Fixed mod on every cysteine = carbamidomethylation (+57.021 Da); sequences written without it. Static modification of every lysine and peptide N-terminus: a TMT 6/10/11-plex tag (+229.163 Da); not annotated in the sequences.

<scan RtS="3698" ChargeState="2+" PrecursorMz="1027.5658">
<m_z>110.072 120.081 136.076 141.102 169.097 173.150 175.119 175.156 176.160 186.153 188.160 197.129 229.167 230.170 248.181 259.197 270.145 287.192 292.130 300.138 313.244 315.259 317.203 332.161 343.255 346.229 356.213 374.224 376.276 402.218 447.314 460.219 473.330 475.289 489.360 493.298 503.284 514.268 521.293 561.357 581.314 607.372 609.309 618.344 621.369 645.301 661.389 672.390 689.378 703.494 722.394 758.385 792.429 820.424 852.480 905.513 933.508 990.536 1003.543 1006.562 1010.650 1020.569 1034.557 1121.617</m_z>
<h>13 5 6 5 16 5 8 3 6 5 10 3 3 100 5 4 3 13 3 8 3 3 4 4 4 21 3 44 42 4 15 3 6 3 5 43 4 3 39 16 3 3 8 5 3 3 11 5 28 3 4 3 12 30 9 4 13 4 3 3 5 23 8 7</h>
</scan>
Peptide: GSFPAMITPAYQNAK
ID confidence: 99%
Chemical formula: C88[13C]8H150N20[15N]2O25S; Share of listed intensity explained: 82%; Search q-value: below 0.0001; Neutral mass: 2053.117 Da; Stretches of unproven order: P9-A10, Y11-Q12
Fragment matches: 376.276 y1 +K | 447.314 y2 +A | 561.357 y3 +N | 852.480 y5 +YQ | 1020.569 y7 +PA | 1121.617 y8 +T | 287.192 b1 +G | 374.224 b2 +S | 521.293 b3 +F | 618.344 b4 +P | 689.378 b5 +A | 820.424 b6 +M | 933.508 b7 +I | 1034.557 b8 +T | 672.390 y4-NH3 | 1003.543 y7-NH3 | 356.213 b2-H2O | 503.284 b3-H2O | 259.197 a1 | 346.229 a2 | 493.298 a3 | 661.389 a5 | 792.429 a6 | 905.513 a7 | 1006.562 a8 | 141.102 internal PA-CO | 169.097 internal PA | 270.145 internal TPA | 292.130 internal YQ | 300.138 internal PAM | 332.161 internal SFP | 460.219 internal PAYQ | 514.268 internal PAMIT | 645.301 internal PAYQNA | 120.081 immonium F | 136.076 immonium Y | 230.170 whole tag

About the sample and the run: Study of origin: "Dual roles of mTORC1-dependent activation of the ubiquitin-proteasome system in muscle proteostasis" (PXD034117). The sample comes from Mus musculus. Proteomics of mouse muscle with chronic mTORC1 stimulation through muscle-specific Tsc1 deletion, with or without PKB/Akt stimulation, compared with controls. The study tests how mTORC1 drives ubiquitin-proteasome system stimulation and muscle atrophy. Conditions of this sample: material: skeletal muscle. The enzyme used for digestion was trypsin. The experiment used Q Exactive HF as its mass spectrometer.